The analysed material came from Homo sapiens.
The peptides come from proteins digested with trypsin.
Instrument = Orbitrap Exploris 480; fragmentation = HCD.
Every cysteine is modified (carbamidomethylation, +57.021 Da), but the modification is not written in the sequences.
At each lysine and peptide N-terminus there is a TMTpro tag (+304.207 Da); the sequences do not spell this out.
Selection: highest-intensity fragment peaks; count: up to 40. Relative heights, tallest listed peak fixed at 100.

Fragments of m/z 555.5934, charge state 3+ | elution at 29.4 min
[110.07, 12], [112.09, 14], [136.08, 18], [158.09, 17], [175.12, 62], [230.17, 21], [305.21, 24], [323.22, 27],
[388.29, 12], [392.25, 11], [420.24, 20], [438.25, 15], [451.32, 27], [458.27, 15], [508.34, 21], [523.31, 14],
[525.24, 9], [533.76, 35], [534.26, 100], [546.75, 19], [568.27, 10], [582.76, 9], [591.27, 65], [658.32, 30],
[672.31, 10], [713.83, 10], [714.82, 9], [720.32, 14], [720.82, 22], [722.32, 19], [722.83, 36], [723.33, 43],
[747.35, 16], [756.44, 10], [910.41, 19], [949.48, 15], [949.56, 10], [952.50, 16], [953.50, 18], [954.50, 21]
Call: DDRYCESIM[Oxidation]R, probability 0.90
Modifications: oxidation on M9
Elemental formula: C61[13C]7H110N18[15N]2O24S2
Monoisotopic mass: 1663.7619 Da
Mass error: -2.1 ppm
Bond coverage: 3 of 9
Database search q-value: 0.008
Protein match: Angiogenin (ANG, P03950)
Location: 46-55
Organism: Homo sapiens
Neutral mass: 1663.758 Da
Identified fragments: 534.26 (precursor-CH4SO 3+); 175.12 (y1); 305.21 (whole tag); 420.24 (b1); 910.41 (y7-CH4SO); 136.08 (imm. Y); 158.09 (y1-NH3); 747.35 (y6-CH4SO); 458.27 (y4-CH4SO); 112.09 (imm. R-NH3); 392.25 (a1); 672.31 (b8 2+)